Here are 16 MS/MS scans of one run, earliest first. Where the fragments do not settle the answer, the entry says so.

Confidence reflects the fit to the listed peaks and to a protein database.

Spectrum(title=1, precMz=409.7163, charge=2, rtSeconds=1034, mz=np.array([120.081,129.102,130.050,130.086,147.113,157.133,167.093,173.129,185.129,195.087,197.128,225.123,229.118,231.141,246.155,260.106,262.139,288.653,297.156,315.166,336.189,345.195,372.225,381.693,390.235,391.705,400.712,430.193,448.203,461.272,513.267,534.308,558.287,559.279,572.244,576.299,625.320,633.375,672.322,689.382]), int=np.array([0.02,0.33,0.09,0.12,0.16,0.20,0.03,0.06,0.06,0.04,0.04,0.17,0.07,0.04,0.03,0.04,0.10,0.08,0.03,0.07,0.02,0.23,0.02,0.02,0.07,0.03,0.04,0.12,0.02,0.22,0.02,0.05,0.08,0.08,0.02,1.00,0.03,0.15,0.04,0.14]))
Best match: LEDNSLK
Conf.: 60%
Alternatives: -
Fragment assignments: 129.102 [y1-18], 130.086 [y1-17], 147.113 [y1], 225.123 [b2-18], 231.141 [y4(2+)], 288.653 [y5(2+)], 297.156 [internal NSL-18], 315.166 [internal NSL], 400.712 [precursor-18(2+)], 430.193 [internal DNSL], 461.272 [y4], 558.287 [y5-18], 576.299 [y5], 672.322 [b6]

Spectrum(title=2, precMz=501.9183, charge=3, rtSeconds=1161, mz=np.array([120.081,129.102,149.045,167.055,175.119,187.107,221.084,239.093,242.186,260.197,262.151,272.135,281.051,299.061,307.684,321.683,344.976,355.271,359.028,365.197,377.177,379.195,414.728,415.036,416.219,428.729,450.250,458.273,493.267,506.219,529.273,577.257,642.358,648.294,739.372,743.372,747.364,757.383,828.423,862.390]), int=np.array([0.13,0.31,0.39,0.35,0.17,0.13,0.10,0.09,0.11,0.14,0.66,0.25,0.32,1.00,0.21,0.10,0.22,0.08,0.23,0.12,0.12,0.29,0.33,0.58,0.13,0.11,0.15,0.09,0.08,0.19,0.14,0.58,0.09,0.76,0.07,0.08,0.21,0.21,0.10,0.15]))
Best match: unidentified

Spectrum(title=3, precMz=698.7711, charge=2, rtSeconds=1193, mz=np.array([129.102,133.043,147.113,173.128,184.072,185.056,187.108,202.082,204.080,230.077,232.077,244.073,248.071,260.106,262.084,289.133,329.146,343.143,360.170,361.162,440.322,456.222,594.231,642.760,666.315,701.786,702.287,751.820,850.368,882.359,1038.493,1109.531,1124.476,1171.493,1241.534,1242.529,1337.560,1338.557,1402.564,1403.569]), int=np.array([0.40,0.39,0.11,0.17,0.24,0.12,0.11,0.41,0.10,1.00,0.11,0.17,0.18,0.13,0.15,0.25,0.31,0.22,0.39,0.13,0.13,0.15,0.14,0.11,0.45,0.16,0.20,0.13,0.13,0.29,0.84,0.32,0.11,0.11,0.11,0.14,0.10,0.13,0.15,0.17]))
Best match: unknown

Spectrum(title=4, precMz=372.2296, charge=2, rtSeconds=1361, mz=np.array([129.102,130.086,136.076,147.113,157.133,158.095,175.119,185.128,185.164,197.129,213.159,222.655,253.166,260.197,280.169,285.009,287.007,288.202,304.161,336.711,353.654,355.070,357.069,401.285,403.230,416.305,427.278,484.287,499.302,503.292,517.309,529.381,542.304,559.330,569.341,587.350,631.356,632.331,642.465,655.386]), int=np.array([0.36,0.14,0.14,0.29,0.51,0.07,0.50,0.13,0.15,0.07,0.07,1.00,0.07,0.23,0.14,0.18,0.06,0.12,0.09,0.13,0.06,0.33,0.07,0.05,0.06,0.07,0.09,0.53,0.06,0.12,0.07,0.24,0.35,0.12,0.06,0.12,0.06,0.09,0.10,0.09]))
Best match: no confident match

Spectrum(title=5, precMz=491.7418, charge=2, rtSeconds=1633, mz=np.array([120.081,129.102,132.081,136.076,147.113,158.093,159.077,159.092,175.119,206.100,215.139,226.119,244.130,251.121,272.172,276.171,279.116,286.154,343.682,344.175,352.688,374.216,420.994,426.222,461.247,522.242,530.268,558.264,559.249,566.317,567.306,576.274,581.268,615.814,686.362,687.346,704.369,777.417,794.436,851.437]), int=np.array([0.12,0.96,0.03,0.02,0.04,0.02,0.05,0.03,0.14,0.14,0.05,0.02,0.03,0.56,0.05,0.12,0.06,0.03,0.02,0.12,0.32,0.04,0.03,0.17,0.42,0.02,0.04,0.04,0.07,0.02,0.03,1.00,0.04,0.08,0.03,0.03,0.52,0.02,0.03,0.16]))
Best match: KDFANMTR
Conf.: 60%
Alternatives: -
Fragment assignments: 120.081 [Imm-F], 158.093 [y1-17], 175.119 [y1], 226.119 [b2-18], 244.130 [b2], 276.171 [y2], 558.264 [b5-18], 559.249 [b5-17], 576.274 [b5]

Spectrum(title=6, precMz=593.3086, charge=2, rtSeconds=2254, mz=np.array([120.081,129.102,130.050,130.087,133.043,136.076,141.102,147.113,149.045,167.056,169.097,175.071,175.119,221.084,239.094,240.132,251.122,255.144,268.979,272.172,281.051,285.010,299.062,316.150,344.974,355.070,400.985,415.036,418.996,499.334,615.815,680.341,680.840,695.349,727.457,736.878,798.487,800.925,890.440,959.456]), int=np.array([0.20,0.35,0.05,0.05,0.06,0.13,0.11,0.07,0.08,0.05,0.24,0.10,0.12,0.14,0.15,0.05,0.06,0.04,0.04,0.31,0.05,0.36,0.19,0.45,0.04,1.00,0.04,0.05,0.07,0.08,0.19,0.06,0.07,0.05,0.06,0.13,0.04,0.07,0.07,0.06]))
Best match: LSDHIEDKTK
Conf.: 35%
Alternatives: -
Fragment assignments: 129.102 [y1-18], 130.087 [y1-17], 147.113 [y1], 316.150 [b3], 695.349 [b6]

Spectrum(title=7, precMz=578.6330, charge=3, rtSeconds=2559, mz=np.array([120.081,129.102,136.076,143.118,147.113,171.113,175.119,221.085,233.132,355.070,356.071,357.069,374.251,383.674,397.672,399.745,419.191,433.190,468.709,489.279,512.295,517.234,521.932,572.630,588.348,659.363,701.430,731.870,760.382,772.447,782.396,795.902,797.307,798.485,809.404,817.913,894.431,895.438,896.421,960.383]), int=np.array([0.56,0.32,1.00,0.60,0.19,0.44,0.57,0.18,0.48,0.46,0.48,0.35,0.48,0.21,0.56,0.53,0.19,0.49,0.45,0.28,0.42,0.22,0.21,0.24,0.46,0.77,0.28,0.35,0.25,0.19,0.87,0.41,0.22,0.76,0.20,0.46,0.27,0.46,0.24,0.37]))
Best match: DC(+57.02)KTVTSGSPLNAQKK
Conf.: 85%
Alternatives: -
Elemental formula: C71H124N22O26S | Monoisotopic mass: 1732.8778 Da | Protein match: PiggyBac transposable element-derived protein domain-containing protein (A0A8C4GR36) | Stretches of unproven order: D1-S9, N12-K15
Fragment assignments: 129.102 [y1-18], 147.113 [y1], 399.745 [y7(2+)], 468.709 [b9(2+)], 517.234 [b10(2+)], 572.630 [precursor-18(3+)], 588.348 [y5], 701.430 [y6], 798.485 [y7]

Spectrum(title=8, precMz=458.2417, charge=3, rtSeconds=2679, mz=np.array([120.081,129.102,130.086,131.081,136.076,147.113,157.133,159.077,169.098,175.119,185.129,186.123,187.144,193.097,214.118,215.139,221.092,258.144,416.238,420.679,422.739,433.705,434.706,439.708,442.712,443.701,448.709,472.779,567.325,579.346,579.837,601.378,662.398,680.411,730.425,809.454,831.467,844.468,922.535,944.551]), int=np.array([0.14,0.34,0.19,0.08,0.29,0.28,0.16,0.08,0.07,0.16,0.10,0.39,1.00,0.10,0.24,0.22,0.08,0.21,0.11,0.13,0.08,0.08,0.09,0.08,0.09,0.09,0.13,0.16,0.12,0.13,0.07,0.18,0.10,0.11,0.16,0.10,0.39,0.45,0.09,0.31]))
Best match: GLQTENEGLKQR
Conf.: 55%
Alternatives: -
Fragment assignments: 175.119 [y1], 422.739 [y7(2+)], 601.378 [y5], 730.425 [y6], 844.468 [y7]

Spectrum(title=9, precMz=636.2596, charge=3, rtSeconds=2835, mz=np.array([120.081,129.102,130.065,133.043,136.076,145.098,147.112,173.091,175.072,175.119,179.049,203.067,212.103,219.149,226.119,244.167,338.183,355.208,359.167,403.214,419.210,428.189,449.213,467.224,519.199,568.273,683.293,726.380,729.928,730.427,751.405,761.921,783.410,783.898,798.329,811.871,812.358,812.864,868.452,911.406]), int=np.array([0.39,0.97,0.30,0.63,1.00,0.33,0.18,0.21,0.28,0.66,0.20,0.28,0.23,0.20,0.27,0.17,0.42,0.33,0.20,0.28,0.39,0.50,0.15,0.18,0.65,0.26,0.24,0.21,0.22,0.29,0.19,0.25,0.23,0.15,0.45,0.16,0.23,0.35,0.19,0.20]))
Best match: unassigned

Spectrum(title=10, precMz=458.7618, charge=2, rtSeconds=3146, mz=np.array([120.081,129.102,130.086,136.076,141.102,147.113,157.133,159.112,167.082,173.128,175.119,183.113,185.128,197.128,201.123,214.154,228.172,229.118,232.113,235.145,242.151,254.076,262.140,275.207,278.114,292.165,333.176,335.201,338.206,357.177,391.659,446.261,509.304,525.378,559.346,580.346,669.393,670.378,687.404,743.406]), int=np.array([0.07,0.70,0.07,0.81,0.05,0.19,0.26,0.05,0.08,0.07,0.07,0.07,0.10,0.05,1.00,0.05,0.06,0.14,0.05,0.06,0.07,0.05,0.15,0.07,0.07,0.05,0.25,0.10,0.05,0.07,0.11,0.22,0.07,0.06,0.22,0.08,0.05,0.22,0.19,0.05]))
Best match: no reliable match
A peptide near this m/z would explain some peaks: DLQILADK [z=2] - 147.113 [y1], 229.118 [b2], 262.140 [y2], 333.176 [y3], 357.177 [b3], 446.261 [y4], 559.346 [y5], 687.404 [y6]

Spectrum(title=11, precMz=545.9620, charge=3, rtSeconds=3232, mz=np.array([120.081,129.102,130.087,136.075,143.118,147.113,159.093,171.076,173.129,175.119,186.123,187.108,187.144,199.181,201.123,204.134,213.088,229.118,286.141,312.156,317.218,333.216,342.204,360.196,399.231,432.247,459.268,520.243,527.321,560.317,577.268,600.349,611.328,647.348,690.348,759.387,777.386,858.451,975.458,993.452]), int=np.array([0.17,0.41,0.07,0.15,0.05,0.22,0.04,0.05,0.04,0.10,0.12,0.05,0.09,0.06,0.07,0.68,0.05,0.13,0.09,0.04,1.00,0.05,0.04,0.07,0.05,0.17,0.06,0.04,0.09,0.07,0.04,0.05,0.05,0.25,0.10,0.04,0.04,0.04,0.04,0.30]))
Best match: QFKIEETISTVANR
Conf.: 85%
Alternatives: -
Elemental formula: C71H118N20O24 | Monoisotopic mass: 1634.8628 Da | Protein match: Vitellogenin domain-containing protein (apobb.1, A0A8C4GX89) | Stretches of unproven order: Q1-I8, A12-N13
Fragment assignments: 120.081 [Imm-F], 175.119 [y1], 360.196 [y3], 459.268 [y4], 560.317 [y5], 647.348 [y6]

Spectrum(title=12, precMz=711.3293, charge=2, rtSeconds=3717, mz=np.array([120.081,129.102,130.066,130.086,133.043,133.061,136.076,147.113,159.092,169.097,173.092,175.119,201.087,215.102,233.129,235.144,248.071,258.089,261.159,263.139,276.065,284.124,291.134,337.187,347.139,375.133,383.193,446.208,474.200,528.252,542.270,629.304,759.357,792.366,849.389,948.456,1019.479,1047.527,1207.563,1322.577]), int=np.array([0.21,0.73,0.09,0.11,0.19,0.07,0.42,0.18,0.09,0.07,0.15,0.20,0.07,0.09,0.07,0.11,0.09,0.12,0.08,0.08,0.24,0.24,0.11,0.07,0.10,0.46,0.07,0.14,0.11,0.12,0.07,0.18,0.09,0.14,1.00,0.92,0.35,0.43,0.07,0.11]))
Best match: VDC(+57.02)VTC(+57.02)DGLINR
Conf.: 90%
Alternatives: -
Elemental formula: C56H96N18O21S2 | Monoisotopic mass: 1420.6439 Da | Protein match: Potassium intermediate/small conductance calcium-activated channel, subfamily N, member 4 (kcnn4, A0A8C4F7W1) | Stretches of unproven order: T5-N11
Fragment assignments: 133.043 [Imm-C(cam)], 175.119 [y1], 215.102 [b2], 347.139 [a3], 375.133 [b3], 446.208 [a4], 474.200 [b4], 948.456 [y8], 1047.527 [y9], 1207.563 [y10], 1322.577 [y11]

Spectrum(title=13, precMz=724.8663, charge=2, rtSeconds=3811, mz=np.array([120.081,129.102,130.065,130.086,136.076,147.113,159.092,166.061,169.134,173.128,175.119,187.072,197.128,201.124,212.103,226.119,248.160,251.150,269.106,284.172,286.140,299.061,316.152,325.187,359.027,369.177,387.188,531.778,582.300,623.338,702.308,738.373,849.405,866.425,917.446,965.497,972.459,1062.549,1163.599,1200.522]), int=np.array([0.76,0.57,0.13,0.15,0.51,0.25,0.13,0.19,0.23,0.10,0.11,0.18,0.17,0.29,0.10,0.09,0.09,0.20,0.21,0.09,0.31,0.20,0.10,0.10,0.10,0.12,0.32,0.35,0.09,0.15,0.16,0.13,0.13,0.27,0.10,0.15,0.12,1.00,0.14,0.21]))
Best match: unknown

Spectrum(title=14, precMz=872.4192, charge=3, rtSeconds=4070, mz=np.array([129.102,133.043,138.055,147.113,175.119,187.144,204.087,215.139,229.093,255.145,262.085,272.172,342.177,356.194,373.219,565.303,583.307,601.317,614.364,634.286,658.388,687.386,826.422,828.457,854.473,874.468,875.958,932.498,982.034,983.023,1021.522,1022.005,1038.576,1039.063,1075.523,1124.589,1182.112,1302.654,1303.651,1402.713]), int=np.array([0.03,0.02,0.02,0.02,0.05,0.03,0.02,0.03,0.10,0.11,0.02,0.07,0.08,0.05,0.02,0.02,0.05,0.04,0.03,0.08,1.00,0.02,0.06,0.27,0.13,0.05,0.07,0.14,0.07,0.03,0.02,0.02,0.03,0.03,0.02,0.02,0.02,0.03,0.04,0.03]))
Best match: unknown

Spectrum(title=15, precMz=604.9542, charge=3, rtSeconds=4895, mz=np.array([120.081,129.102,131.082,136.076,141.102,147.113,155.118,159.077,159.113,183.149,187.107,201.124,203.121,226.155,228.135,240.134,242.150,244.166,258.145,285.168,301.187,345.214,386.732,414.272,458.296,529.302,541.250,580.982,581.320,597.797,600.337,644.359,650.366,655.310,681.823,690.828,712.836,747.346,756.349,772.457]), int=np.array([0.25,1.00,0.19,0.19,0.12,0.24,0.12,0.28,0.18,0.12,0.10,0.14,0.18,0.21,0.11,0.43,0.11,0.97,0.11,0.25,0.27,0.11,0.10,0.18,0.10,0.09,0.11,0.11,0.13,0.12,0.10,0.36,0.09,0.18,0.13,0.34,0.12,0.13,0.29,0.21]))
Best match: not identified

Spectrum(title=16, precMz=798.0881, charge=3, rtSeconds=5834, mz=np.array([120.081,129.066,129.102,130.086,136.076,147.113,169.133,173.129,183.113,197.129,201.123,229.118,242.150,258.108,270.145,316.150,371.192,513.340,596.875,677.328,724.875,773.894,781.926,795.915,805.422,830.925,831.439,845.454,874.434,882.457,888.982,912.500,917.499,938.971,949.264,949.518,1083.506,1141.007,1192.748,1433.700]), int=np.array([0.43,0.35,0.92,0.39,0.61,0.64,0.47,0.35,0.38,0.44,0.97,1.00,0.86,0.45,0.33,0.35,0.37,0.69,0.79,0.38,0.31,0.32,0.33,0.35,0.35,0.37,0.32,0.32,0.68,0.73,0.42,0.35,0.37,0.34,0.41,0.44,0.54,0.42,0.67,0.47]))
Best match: LSSLDLPTDLQQIDAAFNFRK
Conf.: 60%
Alternatives: -
Fragment assignments: 120.081 [Imm-F], 129.102 [y1-18], 130.086 [y1-17], 147.113 [y1], 173.129 [a2], 183.113 [b2-18], 201.123 [b2], 258.108 [internal DAA], 270.145 [b3-18], 371.192 [internal IDAA], 882.457 [y15(2+)]
Looks chimeric with: IDSSDESNIEQEEIKAEVC(+57.02)AK [z=3] - 229.118 [b2], 316.150 [b3], 677.328 [y6], 805.422 [y7], 1433.700 [y12]

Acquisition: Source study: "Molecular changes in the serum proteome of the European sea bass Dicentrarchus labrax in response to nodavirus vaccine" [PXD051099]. Origin (species): Dicentrarchus labrax. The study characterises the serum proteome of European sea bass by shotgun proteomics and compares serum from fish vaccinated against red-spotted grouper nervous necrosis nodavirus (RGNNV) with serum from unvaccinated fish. The sample: material: blood serum. The protein sample was treated with trypsin for digestion. The spectra were recorded on Orbitrap Exploris 480.